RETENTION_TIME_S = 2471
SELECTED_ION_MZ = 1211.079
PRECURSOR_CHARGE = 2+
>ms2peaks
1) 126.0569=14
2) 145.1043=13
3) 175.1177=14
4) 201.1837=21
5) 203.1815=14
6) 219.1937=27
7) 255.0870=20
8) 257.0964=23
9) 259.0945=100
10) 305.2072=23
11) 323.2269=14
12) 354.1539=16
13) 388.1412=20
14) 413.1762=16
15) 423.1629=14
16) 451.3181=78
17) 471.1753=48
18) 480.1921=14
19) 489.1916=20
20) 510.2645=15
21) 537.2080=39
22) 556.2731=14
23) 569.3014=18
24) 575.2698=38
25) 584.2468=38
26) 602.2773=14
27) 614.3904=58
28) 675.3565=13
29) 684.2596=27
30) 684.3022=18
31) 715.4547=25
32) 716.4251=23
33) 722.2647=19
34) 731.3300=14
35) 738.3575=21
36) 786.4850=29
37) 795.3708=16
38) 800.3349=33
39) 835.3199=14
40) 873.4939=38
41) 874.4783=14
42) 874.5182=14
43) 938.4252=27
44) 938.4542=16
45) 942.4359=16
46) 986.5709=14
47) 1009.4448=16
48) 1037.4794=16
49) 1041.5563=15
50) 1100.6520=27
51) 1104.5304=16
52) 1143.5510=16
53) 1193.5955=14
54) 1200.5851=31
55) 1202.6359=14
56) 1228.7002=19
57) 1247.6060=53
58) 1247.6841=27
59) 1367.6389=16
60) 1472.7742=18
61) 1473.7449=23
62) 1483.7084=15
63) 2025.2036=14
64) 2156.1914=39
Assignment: LDFQSDEPELPLVAEYPSSER
P(correct): 0.65
Competing matches: none in contention
What each peak is:
175.1177	y1+
575.2698	y5+
835.3199	b7+
938.4252	y8+
1037.4794	y9+
1247.6060	y11+
1367.6389	b12-NH3+
1483.7084	b13+

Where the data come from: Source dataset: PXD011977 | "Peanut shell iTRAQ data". Species: Arachis hypogaea. Sample conditions: run type: fraction series; material: shell; extract: high-pH reversed-phase peptide fraction; itraq channels: mixed treatment conditions. The peptides result from digestion with trypsin. Mass spectrometer used: TripleTOF 5600.